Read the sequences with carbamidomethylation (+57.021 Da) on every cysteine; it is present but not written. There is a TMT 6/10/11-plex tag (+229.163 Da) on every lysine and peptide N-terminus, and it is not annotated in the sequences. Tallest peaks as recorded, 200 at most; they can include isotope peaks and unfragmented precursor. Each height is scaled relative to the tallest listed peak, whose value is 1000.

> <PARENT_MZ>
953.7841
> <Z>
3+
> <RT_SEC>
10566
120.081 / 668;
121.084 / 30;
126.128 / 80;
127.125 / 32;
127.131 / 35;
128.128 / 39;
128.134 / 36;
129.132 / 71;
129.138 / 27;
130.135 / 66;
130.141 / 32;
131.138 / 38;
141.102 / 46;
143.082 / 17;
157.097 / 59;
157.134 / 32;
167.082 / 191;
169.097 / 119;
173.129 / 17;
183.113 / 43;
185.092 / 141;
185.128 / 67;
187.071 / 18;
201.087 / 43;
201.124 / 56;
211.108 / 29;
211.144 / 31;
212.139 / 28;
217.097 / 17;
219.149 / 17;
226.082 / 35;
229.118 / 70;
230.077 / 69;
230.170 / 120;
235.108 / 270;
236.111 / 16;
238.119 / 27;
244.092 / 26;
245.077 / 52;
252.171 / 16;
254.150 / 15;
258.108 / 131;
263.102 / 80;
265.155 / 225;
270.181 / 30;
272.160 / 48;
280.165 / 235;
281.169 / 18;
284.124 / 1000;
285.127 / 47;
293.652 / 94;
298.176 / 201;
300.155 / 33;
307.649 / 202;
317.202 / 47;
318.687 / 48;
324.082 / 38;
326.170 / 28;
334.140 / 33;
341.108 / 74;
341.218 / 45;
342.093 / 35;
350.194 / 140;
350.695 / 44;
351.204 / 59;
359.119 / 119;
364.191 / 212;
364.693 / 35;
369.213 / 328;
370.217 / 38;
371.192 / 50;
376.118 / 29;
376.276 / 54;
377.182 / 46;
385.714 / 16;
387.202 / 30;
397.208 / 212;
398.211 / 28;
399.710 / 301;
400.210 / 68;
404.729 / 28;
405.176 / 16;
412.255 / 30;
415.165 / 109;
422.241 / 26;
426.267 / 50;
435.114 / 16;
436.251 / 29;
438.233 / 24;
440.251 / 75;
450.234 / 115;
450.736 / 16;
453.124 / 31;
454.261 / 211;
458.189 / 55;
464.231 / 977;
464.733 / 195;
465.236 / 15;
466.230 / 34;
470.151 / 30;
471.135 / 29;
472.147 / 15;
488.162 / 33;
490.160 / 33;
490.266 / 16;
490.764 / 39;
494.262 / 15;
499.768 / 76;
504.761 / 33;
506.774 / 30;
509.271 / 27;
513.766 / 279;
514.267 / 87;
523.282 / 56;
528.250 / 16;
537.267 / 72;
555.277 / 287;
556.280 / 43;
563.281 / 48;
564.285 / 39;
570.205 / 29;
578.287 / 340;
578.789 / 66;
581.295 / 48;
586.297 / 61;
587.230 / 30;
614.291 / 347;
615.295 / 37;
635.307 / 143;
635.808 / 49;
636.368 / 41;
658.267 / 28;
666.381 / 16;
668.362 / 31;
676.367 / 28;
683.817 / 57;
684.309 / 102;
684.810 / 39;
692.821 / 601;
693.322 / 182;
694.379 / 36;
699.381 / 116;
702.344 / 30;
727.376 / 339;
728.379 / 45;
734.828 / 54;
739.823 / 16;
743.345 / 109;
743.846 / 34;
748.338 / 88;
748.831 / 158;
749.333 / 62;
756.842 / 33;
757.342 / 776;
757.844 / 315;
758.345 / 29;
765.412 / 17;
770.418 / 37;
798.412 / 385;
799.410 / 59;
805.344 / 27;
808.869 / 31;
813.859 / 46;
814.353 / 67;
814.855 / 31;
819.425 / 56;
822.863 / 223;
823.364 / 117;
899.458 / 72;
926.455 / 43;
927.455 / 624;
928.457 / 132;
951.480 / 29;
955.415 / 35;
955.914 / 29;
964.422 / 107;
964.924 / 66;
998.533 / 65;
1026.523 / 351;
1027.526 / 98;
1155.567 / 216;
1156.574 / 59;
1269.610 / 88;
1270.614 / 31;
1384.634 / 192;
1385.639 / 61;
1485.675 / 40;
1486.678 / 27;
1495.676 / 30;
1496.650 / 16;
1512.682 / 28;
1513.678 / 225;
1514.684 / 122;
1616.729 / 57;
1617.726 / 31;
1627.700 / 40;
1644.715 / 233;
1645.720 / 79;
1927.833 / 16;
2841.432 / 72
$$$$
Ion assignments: 265.155 is y2, 819.425 is y8, 317.202 is b1, 454.261 is b2, 614.291 is b3, 307.649 is b3 2+, 727.376 is b4, 364.191 is b4 2+, 798.412 is b5, 399.710 is b5 2+, 927.455 is b6, 464.231 is b6 2+, 1026.523 is b7, 513.766 is b7 2+, 1155.567 is b8, 578.287 is b8 2+, 1269.610 is b9, 635.307 is b9 2+, 1384.634 is b10, 692.821 is b10 2+, 1513.678 is b11, 757.342 is b11 2+, 1644.715 is b12, 822.863 is b12 2+, 1927.833 is b15, 964.422 is b15 2+, 436.251 is b2-H2O, 504.761 is b7-H2O 2+, 683.817 is b10-H2O 2+, 684.309 is b10-NH3 2+, 1495.676 is b11-H2O, 1496.650 is b11-NH3, 748.338 is b11-H2O 2+, 748.831 is b11-NH3 2+, 1627.700 is b12-NH3, 813.859 is b12-H2O 2+, 814.353 is b12-NH3 2+, 955.415 is b15-H2O 2+, 426.267 is a2, 586.297 is a3, 699.381 is a4, 770.418 is a5, 899.458 is a6, 998.533 is a7, 1485.675 is a11, 1616.729 is a12, 141.102 is int PA-CO, 143.082 is int AA, 157.097 is int PS-CO, 157.134 is int IA-CO, 167.082 is int PS-H2O, 169.097 is int PA, 173.129 is int SL-CO, 183.113 is int SL-H2O, 185.092 is int PS, 185.128 is int IA, 187.071 is int AD, 201.087 is int AE, 201.124 is int SL, 211.108 is int EV-H2O, 211.144 is int LP, 226.082 is int EN-H2O, 229.118 is int EV, 230.077 is int ND, 235.108 is int DF-CO, 244.092 is int EN, 245.077 is int DE, 254.150 is int SLA-H2O, 258.108 is int AAD, 263.102 is int DF, 272.160 is int SLA, 280.165 is int LPS-H2O, 284.124 is int PAD, 298.176 is int LPS, 300.155 is int AEV, 326.170 is int DLP, 334.140 is int ADF, 341.108 is int END-H2O, 359.119 is int END, 369.213 is int PSLA, 371.192 is int LAAD, 376.118 is int DEM, 397.208 is int PADL, 405.176 is int AADF, 415.165 is int MPAD, 440.251 is int PSLAA, 458.189 is int VEND, 488.162 is int ENDE, 490.160 is int NDEM, 494.262 is int PADLP, 555.277 is int PSLAAD, 581.295 is int PADLPS, 120.081 is Imm-F, 230.170 is whole tag, 126.128 is reporter ion, 127.125 is reporter ion, 127.131 is reporter ion, 128.128 is reporter ion, 128.134 is reporter ion, 129.132 is reporter ion, 129.138 is reporter ion, 130.135 is reporter ion, 130.141 is reporter ion, 131.138 is reporter ion, 121.084 is Imm-F isotope, 236.111 is int DF-CO isotope, 281.169 is int LPS-H2O isotope, 285.127 is int PAD isotope, 364.693 is b4 2+ isotope, 370.217 is int PSLA isotope, 398.211 is int PADL isotope, 400.210 is b5 2+ isotope, 464.733 is b6 2+ isotope, 465.236 is b6 2+ 2nd isotope, 514.267 is b7 2+ isotope, 556.280 is int PSLAAD isotope, 578.789 is b8 2+ isotope, 615.295 is b3 isotope, 635.808 is b9 2+ isotope, 684.810 is b10-NH3 2+ isotope, 693.322 is b10 2+ isotope, 728.379 is b4 isotope, 749.333 is b11-NH3 2+ isotope, 757.844 is b11 2+ isotope, 758.345 is b11 2+ 2nd isotope, 799.410 is b5 isotope, 814.855 is b12-NH3 2+ isotope, 823.364 is b12 2+ isotope, 928.457 is b6 isotope, 955.914 is b15-H2O 2+ isotope, 964.924 is b15 2+ isotope, 1027.526 is b7 isotope, 1156.574 is b8 isotope, 1270.614 is b9 isotope, 1385.639 is b10 isotope, 1486.678 is a11 isotope, 1514.684 is b11 isotope, 1617.726 is a12 isotope, 1645.720 is b12 isotope
Best match: SHCIAEVENDEMPADLPSLAADFV
Chance of being right: 99%
Alternative assignments: none in contention
PTMs: only the fixed ones
Formula: C120[13C]4H192N29[15N]O43S2
Share of listed intensity explained: 88%
Protein: Albumin (ALB, P02768)
Peptide ends: one end was not made by the enzyme

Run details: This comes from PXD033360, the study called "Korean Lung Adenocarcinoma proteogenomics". Taxon: Homo sapiens. Sample details: material: lung tissue; clinical group: never-smoker lung adenocarcinoma without EGFR or ALK alteration; extract: tryptic peptides, high-pH reversed-phase fraction, global proteome; fraction: 13. Digestion: trypsin. Mass spectrometer: Q Exactive. Fragmentation method: HCD.